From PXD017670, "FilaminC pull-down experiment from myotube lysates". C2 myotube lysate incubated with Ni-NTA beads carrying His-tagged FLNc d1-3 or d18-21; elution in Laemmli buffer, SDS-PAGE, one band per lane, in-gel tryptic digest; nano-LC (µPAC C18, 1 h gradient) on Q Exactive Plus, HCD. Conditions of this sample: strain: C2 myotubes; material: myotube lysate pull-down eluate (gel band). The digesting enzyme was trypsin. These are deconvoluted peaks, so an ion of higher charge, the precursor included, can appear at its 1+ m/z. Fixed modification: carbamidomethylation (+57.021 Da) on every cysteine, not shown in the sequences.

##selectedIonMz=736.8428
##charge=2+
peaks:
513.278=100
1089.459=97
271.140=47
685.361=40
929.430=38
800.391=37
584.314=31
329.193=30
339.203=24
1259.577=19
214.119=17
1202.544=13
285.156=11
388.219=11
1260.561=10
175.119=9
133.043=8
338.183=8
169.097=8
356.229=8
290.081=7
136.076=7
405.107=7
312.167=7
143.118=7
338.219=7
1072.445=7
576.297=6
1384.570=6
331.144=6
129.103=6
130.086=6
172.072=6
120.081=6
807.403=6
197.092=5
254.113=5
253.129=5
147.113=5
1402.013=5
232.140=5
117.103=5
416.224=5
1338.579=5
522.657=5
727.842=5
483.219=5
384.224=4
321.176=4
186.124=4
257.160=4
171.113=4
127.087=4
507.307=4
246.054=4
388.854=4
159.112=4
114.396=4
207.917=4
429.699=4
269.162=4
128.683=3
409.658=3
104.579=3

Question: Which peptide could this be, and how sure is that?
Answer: VNGLCEDTAPSPGR
Reliability: 0.99

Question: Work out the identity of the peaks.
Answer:
- Imm-C(cam), 133.043
- internal-GL-CO, 143.118
- internal-AP, 169.097
- internal-GL, 171.113
- internal-NG, 172.072
- y1, 175.119
- a2, 186.124
- b2-NH3, 197.092
- b2, 214.119
- y2, 232.140
- b3-H2O, 253.129
- b3-NH3, 254.113
- b3, 271.140
- internal-NGL, 285.156
- internal-CE, 290.081
- y3-NH3, 312.167
- y3, 329.193
- internal-GLC, 331.144
- a4, 356.229
- b4, 384.224
- internal-CED, 405.107
- y4, 416.224
- y5, 513.278
- y6, 584.314
- y7, 685.361
- precursor-H2O^2+, 727.842
- y8, 800.391
- y9, 929.430
- y10-NH3, 1072.445
- y10, 1089.459
- y11, 1202.544
- y12, 1259.577

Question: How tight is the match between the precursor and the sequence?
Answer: The deviation from the calculated m/z of 736.8435 is -1.0 ppm.

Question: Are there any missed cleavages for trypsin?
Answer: Missed cleavages: none.

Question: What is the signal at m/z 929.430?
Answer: The signal at m/z 929.430 corresponds to y9, namely the last 9 residues (EDTAPSPGR), charge 1+.